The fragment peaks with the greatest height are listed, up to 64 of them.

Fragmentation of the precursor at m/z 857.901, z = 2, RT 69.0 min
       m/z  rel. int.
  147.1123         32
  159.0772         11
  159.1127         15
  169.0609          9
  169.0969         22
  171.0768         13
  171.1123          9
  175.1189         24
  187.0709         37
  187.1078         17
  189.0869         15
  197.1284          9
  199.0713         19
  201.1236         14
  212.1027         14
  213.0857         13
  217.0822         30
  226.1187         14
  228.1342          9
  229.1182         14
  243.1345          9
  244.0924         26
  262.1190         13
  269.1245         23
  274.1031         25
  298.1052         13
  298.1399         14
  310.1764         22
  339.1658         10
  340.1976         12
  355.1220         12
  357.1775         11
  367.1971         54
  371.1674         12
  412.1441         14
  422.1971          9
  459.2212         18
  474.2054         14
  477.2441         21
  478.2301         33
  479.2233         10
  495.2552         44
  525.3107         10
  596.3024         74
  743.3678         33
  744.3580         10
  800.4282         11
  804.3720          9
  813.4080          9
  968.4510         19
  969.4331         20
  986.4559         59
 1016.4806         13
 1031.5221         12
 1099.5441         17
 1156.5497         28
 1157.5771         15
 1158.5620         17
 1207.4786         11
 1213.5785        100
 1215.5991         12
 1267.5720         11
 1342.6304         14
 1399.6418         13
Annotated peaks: y1+ at 147.11 | internal EG-CO at 159.08 | a2+ at 159.11 | internal EG-H2O at 169.06 | b2-H2O+ at 169.10 | internal GL at 171.11 | internal EG at 187.07 | b2+ at 187.11 | internal SE-CO at 189.09 | internal SE-H2O at 199.07 | internal SE at 217.08 | internal GGL at 228.13 | internal LE at 243.13 | internal EN at 244.09 | internal NF at 262.12 | internal SEG at 274.10 | b3-H2O+ at 298.14 | y2+ at 310.18 | internal LEN-H2O at 339.17 | internal LEN at 357.18 | y3+ at 367.20 | y4-H2O+ at 477.24 | y4-NH3+ at 478.23 | y4+ at 495.26 | y5+ at 596.30 | y6+ at 743.37 | y8-H2O+ at 968.45 | y8-NH3+ at 969.43 | y8+ at 986.46 | y9+ at 1099.54 | y10+ at 1156.55 | y11+ at 1213.58 | y12+ at 1342.63 | y13+ at 1399.64
Potential peptides: {"VSEGEGGLENFTQGYK": 0.99}
Mods: none; Elemental formula: C74H111N19O28; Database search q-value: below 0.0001; Neutral mass: 1713.787 Da; Order not fixed by the main ion series: V1-S2, E9-N10

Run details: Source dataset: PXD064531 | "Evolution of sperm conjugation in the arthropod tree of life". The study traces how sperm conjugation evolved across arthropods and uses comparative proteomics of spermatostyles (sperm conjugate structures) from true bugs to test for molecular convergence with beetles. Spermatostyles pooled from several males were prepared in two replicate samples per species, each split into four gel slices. The protein sample was treated with trypsin for digestion. Spectra were acquired on Orbitrap Fusion Lumos.